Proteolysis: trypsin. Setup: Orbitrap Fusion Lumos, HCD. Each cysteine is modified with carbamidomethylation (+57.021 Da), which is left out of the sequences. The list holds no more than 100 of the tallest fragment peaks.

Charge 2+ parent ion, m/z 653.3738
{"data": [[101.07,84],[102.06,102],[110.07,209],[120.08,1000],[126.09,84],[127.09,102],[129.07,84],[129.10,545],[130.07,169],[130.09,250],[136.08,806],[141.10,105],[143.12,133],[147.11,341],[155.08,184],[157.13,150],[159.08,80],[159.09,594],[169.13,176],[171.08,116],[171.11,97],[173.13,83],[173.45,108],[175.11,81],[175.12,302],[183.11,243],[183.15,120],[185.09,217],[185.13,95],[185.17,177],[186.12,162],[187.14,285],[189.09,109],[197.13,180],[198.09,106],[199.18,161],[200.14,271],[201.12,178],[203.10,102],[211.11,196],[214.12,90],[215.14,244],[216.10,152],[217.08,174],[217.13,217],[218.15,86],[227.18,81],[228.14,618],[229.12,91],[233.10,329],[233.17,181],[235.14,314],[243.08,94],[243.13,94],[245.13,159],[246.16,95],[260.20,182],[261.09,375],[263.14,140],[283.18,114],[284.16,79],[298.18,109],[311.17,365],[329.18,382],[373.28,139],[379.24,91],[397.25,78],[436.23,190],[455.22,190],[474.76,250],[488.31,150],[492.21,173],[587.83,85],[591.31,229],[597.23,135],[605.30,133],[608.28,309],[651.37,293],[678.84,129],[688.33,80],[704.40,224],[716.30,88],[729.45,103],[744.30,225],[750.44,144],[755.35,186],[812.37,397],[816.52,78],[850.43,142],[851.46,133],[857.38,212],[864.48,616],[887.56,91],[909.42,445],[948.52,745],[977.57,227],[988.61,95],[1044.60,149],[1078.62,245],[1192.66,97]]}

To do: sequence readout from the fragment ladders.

Neutral precursor mass: 1304.733 Da, from m/z 653.3738 at charge 2+.

We read the y series from the C-terminus, starting from water plus a proton (19.018):
y1 147.11: +128.09 = K
y2 260.20: +113.09 = L/I
y3 373.28: +113.08 = L/I
y4 488.31: +115.03 = D
y5 651.37: +163.06 = Y
y6 750.44: +99.07 = V
y7 864.48: +114.04 = N
y8 977.57: +113.09 = L/I
y9 1078.62: +101.05 = T
y10 1192.66: +114.04 = N
Mass difference, last y ion to MH+: 113.08 = L/I

Stepping through the b ions from the N-terminus, beginning from a proton (1.007):
b2 228.14: +227.13 = a gap that could be A + R, or L/I + N, or Q + V
b3 329.18: +101.04 = T

The matched peptide is INTINVYDILK, calculated mass 1304.734 Da. Telling L from I takes more than these masses.

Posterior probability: 99%
Fragment ions: immonium Y 136.08; b2 228.14; y7 864.48; y1-H2O 129.10; b3 329.18; b3-H2O 311.17; y1 147.11; y5 651.37; a2 200.14; y1-NH3 130.09; y9 1078.62; y8 977.57; b2-NH3 211.11; y2 260.20; NVYD internal 492.21; y4 488.31; y6 750.44; y3 373.28; y10 1192.66; y10-H2O^2 587.83